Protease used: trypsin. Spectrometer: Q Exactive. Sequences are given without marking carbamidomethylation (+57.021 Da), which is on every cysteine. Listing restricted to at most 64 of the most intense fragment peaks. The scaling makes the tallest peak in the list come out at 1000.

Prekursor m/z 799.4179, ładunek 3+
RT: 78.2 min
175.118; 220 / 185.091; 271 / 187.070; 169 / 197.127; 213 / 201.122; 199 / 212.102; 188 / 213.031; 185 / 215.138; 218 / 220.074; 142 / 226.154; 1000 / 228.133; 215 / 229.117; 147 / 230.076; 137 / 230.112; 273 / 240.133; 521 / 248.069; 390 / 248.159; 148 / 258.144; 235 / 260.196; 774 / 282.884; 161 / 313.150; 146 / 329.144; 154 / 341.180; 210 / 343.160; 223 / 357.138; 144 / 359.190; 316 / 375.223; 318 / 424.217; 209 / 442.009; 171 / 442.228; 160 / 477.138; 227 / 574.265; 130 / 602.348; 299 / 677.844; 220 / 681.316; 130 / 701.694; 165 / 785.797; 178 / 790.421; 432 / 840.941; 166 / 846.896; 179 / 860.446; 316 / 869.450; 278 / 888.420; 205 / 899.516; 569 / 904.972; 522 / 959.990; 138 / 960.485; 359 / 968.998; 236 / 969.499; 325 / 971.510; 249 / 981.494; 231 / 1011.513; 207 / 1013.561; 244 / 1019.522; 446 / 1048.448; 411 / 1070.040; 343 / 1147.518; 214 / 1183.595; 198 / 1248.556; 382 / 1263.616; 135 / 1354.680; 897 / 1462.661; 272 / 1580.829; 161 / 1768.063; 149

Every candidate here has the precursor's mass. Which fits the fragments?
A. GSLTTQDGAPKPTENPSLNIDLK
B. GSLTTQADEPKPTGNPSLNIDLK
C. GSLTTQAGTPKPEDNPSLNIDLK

C (GSLTTQAGTPKPEDNPSLNIDLK). Per candidate, the matched b and y ions number 12 for A, 13 for B and 17 for C.

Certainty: secure, 99%
Peak annotations:
* 185.09 = int. PS
* 197.13 = int. LT-H2O
* 201.12 = int. SL
* 212.10 = int. NP
* 215.14 = int. LT
* 226.15 = int. PK
* 228.13 = int. LN
* 229.12 = int. ID
* 230.08 = int. DN
* 230.11 = int. TQ
* 240.13 = b_3-H2O
* 258.14 = b_3
* 260.20 = y_2
* 341.18 = b_4-H2O
* 343.16 = int. NID
* 359.19 = b_4
* 375.22 = y_3
* 442.23 = b_5-H2O
* 602.35 = y_5
* 677.84 = y_12++
* 681.32 = int. PKPEDN
* 790.42 = y_14++
* 840.94 = y_15++
* 860.45 = y_16-H2O++
* 869.45 = y_16++
* 899.52 = y_8
* 904.97 = y_17++
* 959.99 = y_18-H2O++
* 960.49 = y_18-NH3++
* 969.00 = y_18++
* 969.50 = y_18++ isotope
* 1011.51 = b_20++
* 1013.56 = y_9
* 1019.52 = y_19++
* 1070.04 = y_20++
* 1354.68 = y_12